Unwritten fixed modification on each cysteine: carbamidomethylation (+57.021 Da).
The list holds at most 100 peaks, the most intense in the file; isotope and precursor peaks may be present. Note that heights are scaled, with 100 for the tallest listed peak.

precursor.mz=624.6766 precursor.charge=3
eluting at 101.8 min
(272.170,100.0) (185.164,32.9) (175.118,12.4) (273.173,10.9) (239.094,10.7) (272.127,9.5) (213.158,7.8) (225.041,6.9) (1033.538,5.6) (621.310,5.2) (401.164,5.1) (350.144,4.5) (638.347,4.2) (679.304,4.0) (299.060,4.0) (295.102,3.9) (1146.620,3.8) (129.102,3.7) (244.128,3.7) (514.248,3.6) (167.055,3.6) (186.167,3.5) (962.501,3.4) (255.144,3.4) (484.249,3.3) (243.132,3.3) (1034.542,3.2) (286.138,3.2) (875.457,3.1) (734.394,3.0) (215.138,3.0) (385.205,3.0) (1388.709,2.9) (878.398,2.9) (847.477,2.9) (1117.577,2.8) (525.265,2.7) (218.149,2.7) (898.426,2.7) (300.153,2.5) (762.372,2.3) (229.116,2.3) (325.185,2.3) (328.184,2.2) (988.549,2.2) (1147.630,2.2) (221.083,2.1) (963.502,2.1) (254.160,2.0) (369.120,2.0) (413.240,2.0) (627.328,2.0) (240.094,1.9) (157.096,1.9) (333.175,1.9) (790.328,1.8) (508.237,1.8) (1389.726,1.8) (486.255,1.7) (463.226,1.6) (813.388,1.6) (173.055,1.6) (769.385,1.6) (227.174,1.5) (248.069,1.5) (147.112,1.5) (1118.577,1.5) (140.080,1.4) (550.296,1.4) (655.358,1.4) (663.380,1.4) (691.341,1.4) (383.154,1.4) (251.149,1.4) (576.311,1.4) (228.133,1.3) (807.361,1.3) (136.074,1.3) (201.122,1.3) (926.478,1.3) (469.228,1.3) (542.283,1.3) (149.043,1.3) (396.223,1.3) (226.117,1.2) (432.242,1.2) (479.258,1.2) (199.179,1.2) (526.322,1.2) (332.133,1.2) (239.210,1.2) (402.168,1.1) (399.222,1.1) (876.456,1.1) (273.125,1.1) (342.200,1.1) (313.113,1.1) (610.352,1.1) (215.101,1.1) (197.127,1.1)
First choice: LVDGVELLADILHPDPR
Certainty: very strong
Other candidates: -
Modified residues: none
Chemical formula: C84H138N22O26
Explained intensity: 65%
From protein: ABC-type transport system periplasmic binding protein (NITMOv2_1427, A0A0K2GAE3)
Residues: 274-290
Neutral mass: 1871.008 Da
Fragment assignments:
| m/z | ion |
|---|---|
| 129.102 | int GV-CO |
| 157.096 | int GV |
| 173.055 | int DG |
| 175.118 | y1+ |
| 185.164 | a2+ |
| 186.167 | a2+ M+1 |
| 199.179 | int LL-CO |
| 201.122 | int VE-CO |
| 213.158 | b2+ |
| 215.101 | int VD |
| 215.138 | int EL-CO |
| 227.174 | int LL |
| 229.116 | int VE |
| 243.132 | int EL |
| 251.149 | int LH |
| 254.160 | y2-H2O+ |
| 255.144 | y2-NH3+ |
| 272.170 | y2+ |
| 273.173 | y2+ M+1 |
| 286.138 | int GVE |
| 300.153 | int LAD |
| 328.184 | b3+ |
| 342.200 | int VEL |
| 350.144 | int HPD |
| 385.205 | b4+ |
| 399.222 | int GVEL |
| 401.164 | int DGVE |
| 402.168 | int DGVE M+1 |
| 413.240 | int LLAD |
| 463.226 | int LHPD |
| 479.258 | int DILH |
| 484.249 | y4+ |
| 621.310 | y5+ |
| 734.394 | y6+ |
| 847.477 | y7+ |
| 962.501 | y8+ |
| 963.502 | y8+ M+1 |
| 1033.538 | y9+ |
| 1034.542 | y9+ M+1 |
| 1146.620 | y10+ |
| 1147.630 | y10+ M+1 |
Probably mixed in: NPLAELMEVAQSCVDAK/3 at m/z 625.64, with y1+ 147.112, y2+ 218.149, b3+ 325.185, y3+ 333.175, b4+ 396.223, y4+ 432.242, b5+ 525.265, b6+ 638.347, y6+ 679.304, b7+ 769.385, y7+ 807.361, y8+ 878.398, b8+ 898.426

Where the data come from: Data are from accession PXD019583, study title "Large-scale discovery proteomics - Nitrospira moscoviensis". organism=Nitrospira moscoviensis. Sample conditions: run type: fraction series; strain: M-1; genome: NZ_CP011801.1; material: cells; medium: NOB mineral salts medium with nitrite; setting: membrane bioreactor, steady state; extract: soluble protein fraction, high pH reversed-phase fractionated; fraction: high pH fraction 6. Proteolysis: trypsin. Spectrometer: Q Exactive.